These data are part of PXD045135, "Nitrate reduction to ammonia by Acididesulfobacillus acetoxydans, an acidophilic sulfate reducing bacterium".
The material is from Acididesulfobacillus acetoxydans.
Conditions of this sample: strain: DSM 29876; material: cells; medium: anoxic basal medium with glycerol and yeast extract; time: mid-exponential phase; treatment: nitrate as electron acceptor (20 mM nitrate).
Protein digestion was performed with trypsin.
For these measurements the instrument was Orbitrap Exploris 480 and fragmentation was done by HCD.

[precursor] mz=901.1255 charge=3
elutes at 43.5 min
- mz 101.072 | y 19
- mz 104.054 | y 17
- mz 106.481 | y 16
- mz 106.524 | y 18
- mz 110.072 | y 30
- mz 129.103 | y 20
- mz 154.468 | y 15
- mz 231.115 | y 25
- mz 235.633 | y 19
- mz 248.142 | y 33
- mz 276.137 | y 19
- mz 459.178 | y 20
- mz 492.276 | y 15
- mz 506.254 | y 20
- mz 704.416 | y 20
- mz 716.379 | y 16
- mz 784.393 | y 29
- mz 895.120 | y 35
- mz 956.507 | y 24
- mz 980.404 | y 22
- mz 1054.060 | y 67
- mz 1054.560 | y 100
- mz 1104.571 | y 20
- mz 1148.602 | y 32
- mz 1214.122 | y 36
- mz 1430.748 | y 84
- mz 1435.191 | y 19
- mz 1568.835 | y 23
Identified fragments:
y6: 704.416
y13: 1430.748
y14 2+ +H: 784.393
y19 2+: 1054.060
y20 2+ +T: 1104.571
b2 +QF: 276.137
a1: 101.072
a2: 248.142
prec-H2O 3+: 895.120
immonium M: 104.054
immonium H: 110.072
y19 2+ isotope: 1054.560
Possible identities:
* QFMSTPVIMVHPNDTIADTIALMR, good
Intensity explained: 58%
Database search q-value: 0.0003
Protein match: CBS domain protein (DEACI_0430, A0A8S0WVR3)
Residues: 5-28
Species: Acididesulfobacillus acetoxydans
Observed mass: 2700.355 Da
Residues whose order the peaks leave open: Q1-F2, M3-S4, P6-V10, P12-D18, T19-R24